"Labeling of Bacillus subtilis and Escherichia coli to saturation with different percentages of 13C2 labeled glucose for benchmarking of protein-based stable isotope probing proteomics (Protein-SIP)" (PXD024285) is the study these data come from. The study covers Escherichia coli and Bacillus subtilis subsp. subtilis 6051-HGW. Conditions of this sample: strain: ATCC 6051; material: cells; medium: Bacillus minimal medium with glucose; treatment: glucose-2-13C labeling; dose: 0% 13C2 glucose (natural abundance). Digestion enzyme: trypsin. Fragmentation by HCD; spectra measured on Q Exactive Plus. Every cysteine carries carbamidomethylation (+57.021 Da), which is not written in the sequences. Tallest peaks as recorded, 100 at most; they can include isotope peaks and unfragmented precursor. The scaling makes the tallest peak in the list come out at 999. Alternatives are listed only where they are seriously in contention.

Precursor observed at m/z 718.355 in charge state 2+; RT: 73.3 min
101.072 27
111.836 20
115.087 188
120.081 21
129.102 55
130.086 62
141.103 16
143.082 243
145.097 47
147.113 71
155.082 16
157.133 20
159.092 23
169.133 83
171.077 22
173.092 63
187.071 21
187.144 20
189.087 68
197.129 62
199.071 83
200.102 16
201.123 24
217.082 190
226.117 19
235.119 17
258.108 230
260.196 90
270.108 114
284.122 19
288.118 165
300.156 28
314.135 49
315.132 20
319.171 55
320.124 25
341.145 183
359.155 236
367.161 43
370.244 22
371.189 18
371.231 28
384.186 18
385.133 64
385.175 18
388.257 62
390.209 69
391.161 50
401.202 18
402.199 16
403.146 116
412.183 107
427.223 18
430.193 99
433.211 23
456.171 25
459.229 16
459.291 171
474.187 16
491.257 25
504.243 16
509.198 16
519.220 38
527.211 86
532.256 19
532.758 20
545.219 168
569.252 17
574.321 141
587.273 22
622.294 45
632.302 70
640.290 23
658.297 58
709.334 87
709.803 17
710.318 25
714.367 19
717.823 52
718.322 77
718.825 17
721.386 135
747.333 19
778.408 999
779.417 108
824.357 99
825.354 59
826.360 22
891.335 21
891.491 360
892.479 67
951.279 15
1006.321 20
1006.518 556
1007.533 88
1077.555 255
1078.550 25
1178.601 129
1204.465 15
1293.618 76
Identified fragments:
147.113	y1
260.196	y2
388.257	y3
459.291	y4
574.321	y5
721.386	y6
778.408	y7
891.491	y8
1006.518	y9
1077.555	y10
1178.601	y11
1293.618	y12
143.082	b2
258.108	b3
359.155	b4
430.193	b5
545.219	b6
658.297	b7
129.102	y1-H2O
130.086	y1-NH3
370.244	y3-H2O
371.231	y3-NH3
341.145	b4-H2O
412.183	b5-H2O
527.211	b6-H2O
640.290	b7-H2O
115.087	a2
402.199	a5
145.097	internal-TA-CO
155.082	internal-TA-H2O
173.092	internal-TA
187.071	internal-AD
189.087	internal-DT-CO
199.071	internal-DT-H2O
200.102	internal-AQ
217.082	internal-DT
270.108	internal-ADT-H2O
288.118	internal-ADT
300.156	internal-ADI
315.132	internal-DAQ
320.124	internal-GFD
391.161	internal-GFDA
401.202	internal-TADI
403.146	internal-DTAD
101.072	imm. Q
120.081	imm. F
779.417	y7 isotope
1078.550	y10 isotope
Hits:
- AADTADIGFDAQLK (confident)
Calculated monoisotopic mass: 1434.6991 Da | Backbone bonds with an ion: 12 of 13 | Organism: Bacillus subtilis | Precursor neutral mass: 1434.695 Da | Specificity: one end was not made by the enzyme